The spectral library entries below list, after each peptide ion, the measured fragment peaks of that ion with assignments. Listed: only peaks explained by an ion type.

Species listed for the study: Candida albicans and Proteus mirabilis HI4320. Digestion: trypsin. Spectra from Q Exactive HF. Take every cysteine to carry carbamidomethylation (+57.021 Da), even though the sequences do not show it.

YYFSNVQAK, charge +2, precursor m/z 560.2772
120.081	135	imm F
129.102	62	y1-H2O
130.086	35	y1-NH3
136.076	999	imm Y
147.113	49	y1
186.123	25	NV-CO internal
200.103	13	QA internal
201.124	13	y2-NH3
202.082	54	SN internal
214.117	14	NV internal
218.151	42	y2
228.134	30	VQ internal
299.139	293	a2
301.151	40	SNV internal
327.134	25	b2
328.199	51	y3-H2O
329.181	78	y3-NH3
331.139	26	FSN-H2O internal
342.177	11	NVQ internal
346.208	68	y3
349.151	62	FSN internal
445.277	35	y4
448.222	39	FSNV internal
646.353	70	y6
776.398	14	y7-NH3
793.421	75	y7
Probability correct: 99%

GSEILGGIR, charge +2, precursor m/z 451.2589
127.050	381	b2-H2O
143.118	70	LG-CO internal
145.061	124	b2
158.092	123	y1-NH3
171.113	75	LG internal
175.119	457	y1
189.087	48	SE-CO internal
199.072	100	SE-H2O internal
199.180	106	IL-CO internal
215.139	144	EI-CO internal
217.082	72	SE internal
227.176	50	IL internal
228.134	106	LGG internal
243.134	47	EI internal
256.092	522	b3-H2O
271.177	88	y2-NH3
274.102	186	b3
328.198	77	y3-NH3
341.220	48	ILGG internal
345.222	89	y3
359.194	41	a4
369.177	33	b4-H2O
385.219	154	y4-NH3
387.187	44	b4
402.246	883	y4
498.305	83	y5-NH3
515.330	999	y5
628.416	331	y6
739.440	32	y7-H2O
757.462	88	y7
Probability correct: 99%

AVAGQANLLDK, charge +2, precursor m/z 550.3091
129.102	225	y1-H2O
130.086	95	y1-NH3
143.118	999	a2
147.112	127	y1
171.112	409	b2
228.134	69	VAG internal
242.149	49	b3
257.124	104	AGQ internal
262.139	189	y2
271.177	32	a4
299.171	137	b4
314.146	32	QAN internal
328.160	40	AGQA internal
375.223	132	y3
410.204	38	b5-NH3
488.310	93	y4
602.348	74	y5
673.387	163	y6
784.420	35	y7-NH3
858.464	121	y8
929.502	160	y9
Probability correct: 99%

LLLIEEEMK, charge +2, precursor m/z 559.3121
129.102	352	y1-H2O
130.086	140	y1-NH3
147.113	227	y1
199.180	999	a2
227.175	439	b2
278.153	130	y2
388.137	87	EEE internal
665.283	143	y5
778.371	122	y6
891.451	165	y7
Probability correct: 99%

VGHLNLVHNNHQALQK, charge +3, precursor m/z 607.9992
129.102	999	a2
130.086	505	y1-NH3
147.113	432	y1
257.161	330	y2-H2O
258.144	454	y2-NH3
275.170	154	y2
276.146	202	b3-H2O
294.156	975	b3
308.171	182	GHL internal
313.188	336	QAL internal
341.221	172	LNL internal
366.155	140	HNN internal
407.242	146	b4
459.296	155	y4
521.286	144	b5
545.279	155	y9^2+
634.366	309	b6
Probability correct: 99%

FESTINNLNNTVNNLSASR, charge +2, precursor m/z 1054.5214
120.081	865	imm F
158.092	74	y1-NH3
171.076	145	ST-H2O internal
175.119	332	y1
187.144	140	TI-CO internal
189.086	88	ST internal
215.139	74	TI internal
228.134	179	IN internal
229.093	266	NN internal
245.123	85	y2-NH3
249.123	639	a2
262.150	327	y2
277.118	999	b2
333.187	341	y3
342.177	272	INN internal
346.139	279	b3-H2O
364.150	182	b3
420.220	883	y4
447.187	472	b4-H2O
465.197	106	b4
533.306	321	y5
560.270	76	b5-H2O
630.321	83	y6-NH3
647.346	331	y6
692.326	60	b6
744.362	149	y7-NH3
761.388	839	y7
789.341	77	b7-NH3
860.457	425	y8
961.504	406	y9
1058.523	129	y10-NH3
1075.547	477	y10
1171.583	70	y11-H2O
1172.565	268	y11-NH3
1189.590	960	y11
1285.645	80	y12-NH3
1302.674	378	y12
1399.694	97	y13-NH3
1416.715	327	y13
1513.736	225	y14-NH3
1530.763	636	y14
1643.845	95	y15
Probability correct: 99%